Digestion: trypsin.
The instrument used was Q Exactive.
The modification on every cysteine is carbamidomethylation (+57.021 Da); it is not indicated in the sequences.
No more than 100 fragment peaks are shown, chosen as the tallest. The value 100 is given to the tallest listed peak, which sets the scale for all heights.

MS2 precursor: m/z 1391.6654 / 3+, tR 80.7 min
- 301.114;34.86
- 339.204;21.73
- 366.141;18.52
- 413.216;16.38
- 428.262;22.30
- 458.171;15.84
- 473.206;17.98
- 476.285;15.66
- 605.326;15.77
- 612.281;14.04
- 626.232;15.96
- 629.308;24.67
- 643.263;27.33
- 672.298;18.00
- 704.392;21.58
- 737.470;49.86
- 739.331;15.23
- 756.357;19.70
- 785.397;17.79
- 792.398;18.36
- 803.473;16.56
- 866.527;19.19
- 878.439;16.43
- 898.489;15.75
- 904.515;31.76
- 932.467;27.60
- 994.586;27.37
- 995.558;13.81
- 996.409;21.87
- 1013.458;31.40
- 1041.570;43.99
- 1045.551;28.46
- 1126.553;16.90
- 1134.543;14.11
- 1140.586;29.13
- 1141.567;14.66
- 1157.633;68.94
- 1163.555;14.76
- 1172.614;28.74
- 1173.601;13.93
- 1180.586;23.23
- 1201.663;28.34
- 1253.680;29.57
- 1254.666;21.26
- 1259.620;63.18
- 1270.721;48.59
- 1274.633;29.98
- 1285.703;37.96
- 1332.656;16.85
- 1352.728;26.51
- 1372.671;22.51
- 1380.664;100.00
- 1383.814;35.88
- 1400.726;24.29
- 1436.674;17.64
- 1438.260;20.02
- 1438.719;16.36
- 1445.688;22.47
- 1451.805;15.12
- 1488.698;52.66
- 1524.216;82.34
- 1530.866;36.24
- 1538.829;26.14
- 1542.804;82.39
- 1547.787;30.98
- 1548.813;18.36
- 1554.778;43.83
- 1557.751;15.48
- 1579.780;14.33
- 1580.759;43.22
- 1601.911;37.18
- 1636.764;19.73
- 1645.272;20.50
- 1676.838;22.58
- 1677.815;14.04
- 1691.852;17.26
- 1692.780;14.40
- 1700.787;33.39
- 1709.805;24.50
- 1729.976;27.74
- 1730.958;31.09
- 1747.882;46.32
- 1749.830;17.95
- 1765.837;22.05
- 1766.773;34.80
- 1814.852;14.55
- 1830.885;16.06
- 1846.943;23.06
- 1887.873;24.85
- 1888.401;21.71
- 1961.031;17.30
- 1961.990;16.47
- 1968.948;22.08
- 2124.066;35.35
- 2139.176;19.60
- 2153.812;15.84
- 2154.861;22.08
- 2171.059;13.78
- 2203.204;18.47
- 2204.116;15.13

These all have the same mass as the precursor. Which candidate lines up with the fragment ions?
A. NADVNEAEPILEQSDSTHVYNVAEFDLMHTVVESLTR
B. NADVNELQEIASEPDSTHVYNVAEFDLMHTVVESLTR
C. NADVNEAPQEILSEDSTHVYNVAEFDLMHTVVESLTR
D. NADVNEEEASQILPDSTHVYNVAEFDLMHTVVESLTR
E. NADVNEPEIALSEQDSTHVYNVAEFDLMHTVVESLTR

Option: B; peptide: NADVNELQEIASEPDSTHVYNVAEFDLMHTVVESLTR. In terms of matched b and y ions, the counts are 19 for A, 27 for B, 19 for C, 21 for D and 19 for E.

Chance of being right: 99%
Peak annotations:
* 476.285 = y4+
* 605.326 = y5+
* 704.392 = y6+
* 803.473 = y7+
* 904.515 = y8+
* 1041.570 = y9+
* 1172.614 = y10+
* 1285.703 = y11+
* 1400.726 = y12+
* 1547.787 = y13+
* 1676.838 = y14+
* 1747.882 = y15+
* 1846.943 = y16+
* 2124.066 = y18+
* 1180.586 = y20++
* 1274.633 = y22++
* 1380.664 = y24++
* 1488.698 = y26++
* 1524.216 = y27++
* 1580.759 = y28++
* 1645.272 = y29++
* 1765.837 = y31++
* 301.114 = b3+
* 643.263 = b6+
* 756.357 = b7+
* 1013.458 = b9+
* 1126.553 = b10+
* 1436.674 = y25-NH3++
* 1636.764 = y29-NH3++
* 1700.787 = y30-NH3++
* 626.232 = b6-NH3+
* 739.331 = b7-NH3+
* 996.409 = b9-NH3+